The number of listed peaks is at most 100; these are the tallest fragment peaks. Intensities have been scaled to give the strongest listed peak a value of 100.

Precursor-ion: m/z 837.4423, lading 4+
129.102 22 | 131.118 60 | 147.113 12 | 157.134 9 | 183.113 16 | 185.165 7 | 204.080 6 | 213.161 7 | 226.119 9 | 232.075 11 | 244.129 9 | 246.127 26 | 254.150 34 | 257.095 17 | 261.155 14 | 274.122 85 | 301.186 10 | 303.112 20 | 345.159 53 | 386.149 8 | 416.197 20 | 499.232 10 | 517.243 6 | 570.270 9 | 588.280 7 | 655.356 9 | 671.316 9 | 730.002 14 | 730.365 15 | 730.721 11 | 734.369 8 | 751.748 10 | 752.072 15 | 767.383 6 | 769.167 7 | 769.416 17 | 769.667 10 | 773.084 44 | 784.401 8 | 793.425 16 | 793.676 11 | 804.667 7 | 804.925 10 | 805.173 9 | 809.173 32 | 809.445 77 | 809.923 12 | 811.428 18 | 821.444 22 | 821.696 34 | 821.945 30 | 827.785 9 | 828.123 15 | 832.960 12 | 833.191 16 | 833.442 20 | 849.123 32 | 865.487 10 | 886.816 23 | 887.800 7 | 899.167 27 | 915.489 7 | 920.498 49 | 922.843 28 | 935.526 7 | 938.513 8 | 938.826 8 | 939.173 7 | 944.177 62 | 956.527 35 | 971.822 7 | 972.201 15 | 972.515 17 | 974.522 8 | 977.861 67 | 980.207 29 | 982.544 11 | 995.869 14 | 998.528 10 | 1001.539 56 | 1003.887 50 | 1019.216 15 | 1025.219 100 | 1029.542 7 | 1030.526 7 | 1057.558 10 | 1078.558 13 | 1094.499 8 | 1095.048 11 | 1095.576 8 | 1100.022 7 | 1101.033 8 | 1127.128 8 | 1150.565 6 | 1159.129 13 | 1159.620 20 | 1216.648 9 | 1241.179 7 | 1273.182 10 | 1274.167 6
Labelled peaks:
| m/z | ion |
|---|---|
| 147.113 | y1 |
| 261.155 | y2 |
| 1159.129 | y20²⁺ |
| 773.084 | y20³⁺ |
| 1216.648 | y21²⁺ |
| 811.428 | y21³⁺ |
| 1273.182 | y22²⁺ |
| 849.123 | y22³⁺ |
| 886.816 | y23³⁺ |
| 920.498 | y24³⁺ |
| 944.177 | y25³⁺ |
| 977.861 | y26³⁺ |
| 1001.539 | y27³⁺ |
| 1025.219 | y28³⁺ |
| 769.167 | y28⁴⁺ |
| 1078.558 | y29³⁺ |
| 809.173 | y29⁴⁺ |
| 274.122 | b2 |
| 345.159 | b3 |
| 416.197 | b4 |
| 517.243 | b5 |
| 588.280 | b6 |
| 915.489 | b9 |
| 1030.526 | b10 |
| 1029.542 | b28³⁺ |
| 129.102 | y1-H2O |
| 244.129 | y2-NH3 |
| 972.515 | y9-CH4SO |
| 1127.128 | y20-CH4SO²⁺ |
| 1241.179 | y22-CH4SO²⁺ |
| 499.232 | b5-H2O |
| 570.270 | b6-H2O |
| 671.316 | b7-H2O |
| 784.401 | b8-H2O |
| 246.127 | a2 |
| 821.444 | precursor-CH4SO⁴⁺ |
| 833.191 | precursor-NH3⁴⁺ |
| 204.080 | int. C[+57.0215]A-CO |
| 232.075 | int. C[+57.0215]A |
| 303.112 | int. C[+57.0215]AA |
| 769.416 | y28⁴⁺ iso1 |
| 769.667 | y28⁴⁺ iso2 |
| 821.696 | precursor-CH4SO⁴⁺ iso1 |
| 821.945 | precursor-CH4SO⁴⁺ iso2 |
| 833.442 | precursor-NH3⁴⁺ iso1 |
Sequences that fit:
#1 LC[+57.0215]AATATILDKPEDRVSVTIRPGM[+15.9949]TLLM[+15.9949]NK [90%]
Chemical formula: C142H248N40O46S3
Precursor mass error: -1.7 ppm
Bond coverage: 12 of 29
From protein: D-dopachrome decarboxylase (Ddt, O35215)
Taxon: Mus musculus
Neutral mass: 3345.740 Da
Stretches of unproven order: K11-M28

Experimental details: Species listed for the study: Homo sapiens and Mus musculus. Digestion of the proteins employed trypsin. For these spectra the fragmentation method was HCD.